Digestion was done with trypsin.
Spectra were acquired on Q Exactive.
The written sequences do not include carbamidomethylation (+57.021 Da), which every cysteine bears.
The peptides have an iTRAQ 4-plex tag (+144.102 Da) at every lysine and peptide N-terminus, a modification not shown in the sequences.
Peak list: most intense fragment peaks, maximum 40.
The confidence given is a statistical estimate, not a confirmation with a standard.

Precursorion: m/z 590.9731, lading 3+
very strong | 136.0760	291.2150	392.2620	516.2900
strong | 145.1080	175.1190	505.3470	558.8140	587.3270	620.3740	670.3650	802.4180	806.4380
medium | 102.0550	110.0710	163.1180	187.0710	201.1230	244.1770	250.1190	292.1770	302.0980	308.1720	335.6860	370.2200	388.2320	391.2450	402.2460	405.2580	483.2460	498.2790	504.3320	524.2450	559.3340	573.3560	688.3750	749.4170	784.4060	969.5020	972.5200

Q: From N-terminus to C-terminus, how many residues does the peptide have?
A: Number of residues: 14.

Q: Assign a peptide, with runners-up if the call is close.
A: VGSQATNYGEDLTK
Confidence in the match: near certain, 99%

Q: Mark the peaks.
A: [(102.0550, "imm(E)"), (136.0760, "imm(Y)"), (145.1080, "cleaved tag"), (187.0710, "internal-GE"), (244.1770, "b1"), (291.2150, "y1"), (302.0980, "internal-GED"), (370.2200, "b3-H2O"), (388.2320, "b3"), (392.2620, "y2"), (498.2790, "b4-H2O"), (505.3470, "y3"), (516.2900, "b4"), (559.3340, "a5"), (587.3270, "b5"), (620.3740, "y4"), (670.3650, "b6-H2O"), (688.3750, "b6"), (749.4170, "y5"), (784.4060, "b7-H2O"), (802.4180, "b7"), (806.4380, "y6"), (969.5020, "y7")]

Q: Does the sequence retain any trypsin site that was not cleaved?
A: No missed sites.

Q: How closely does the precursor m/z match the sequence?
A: Error in ppm: -3.6 (calculated m/z 590.9753).

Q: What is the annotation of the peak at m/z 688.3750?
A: Identity of m/z 688.3750: b6 - the first 6 residues (VGSQAT), charge 1+.